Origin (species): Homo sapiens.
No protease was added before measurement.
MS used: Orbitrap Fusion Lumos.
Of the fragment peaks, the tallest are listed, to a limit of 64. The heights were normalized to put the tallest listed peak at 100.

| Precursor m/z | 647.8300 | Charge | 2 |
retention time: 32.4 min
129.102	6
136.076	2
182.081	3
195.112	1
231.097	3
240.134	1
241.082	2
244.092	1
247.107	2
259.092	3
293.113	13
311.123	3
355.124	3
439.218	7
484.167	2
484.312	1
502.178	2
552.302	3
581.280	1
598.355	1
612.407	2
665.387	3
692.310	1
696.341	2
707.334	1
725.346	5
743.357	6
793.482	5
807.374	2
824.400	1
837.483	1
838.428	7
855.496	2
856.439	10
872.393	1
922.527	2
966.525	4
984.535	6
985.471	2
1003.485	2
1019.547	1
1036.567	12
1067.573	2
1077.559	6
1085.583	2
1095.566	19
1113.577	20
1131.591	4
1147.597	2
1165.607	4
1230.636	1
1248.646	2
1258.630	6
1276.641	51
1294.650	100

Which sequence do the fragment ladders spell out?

The precursor at m/z 647.8300, charge 2+, has a neutral mass of 1293.645 Da.

The y series is read from the C-terminus and starts from water plus a proton (19.018):
y1 182.081: +163.063 = Y
y2 311.123: +129.042 = E
y3 439.218: +128.095 = K
y4 552.302: +113.084 = L/I
y5 665.387: +113.085 = L/I
y6 793.482: +128.095 = K
y7 922.527: +129.045 = E
y8 1036.567: +114.040 = N
y9 1165.607: +129.040 = E
Whole peptide (MH+) minus the last y ion: 129.05 = E

Here is the b series, read from the N-terminus and starting from a proton (1.007):
b2 259.092: +258.085 = perhaps E + E
b4 502.178: +243.086 = possibly D + Q, or E + N, or G + W
b6 743.357: +241.179 = possibly K + L/I
b7 856.439: +113.082 = L/I
b8 984.535: +128.096 = K
b9 1113.577: +129.042 = E
MH+ - H2O - last b ion: 163.07 = Y

EENEKLLKEY, calculated mass 1293.645 Da, is the peptide that was matched. These steps cannot tell L from I.

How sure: 99%
Labelled peaks: 182.081 y1, 311.123 y2, 439.218 y3, 552.302 y4, 665.387 y5, 793.482 y6, 922.527 y7, 1036.567 y8, 1165.607 y9, 259.092 b2, 502.178 b4, 743.357 b6, 856.439 b7, 984.535 b8, 1113.577 b9, 293.113 y2-H2O, 1019.547 y8-NH3, 1147.597 y9-H2O, 241.082 b2-H2O, 355.124 b3-H2O, 484.167 b4-H2O, 725.346 b6-H2O, 838.428 b7-H2O, 966.525 b8-H2O, 1095.566 b9-H2O, 231.097 a2, 1085.583 a9, 1294.650 precursor, 244.092 int. EN, 484.312 int. EKLL, 136.076 Imm-Y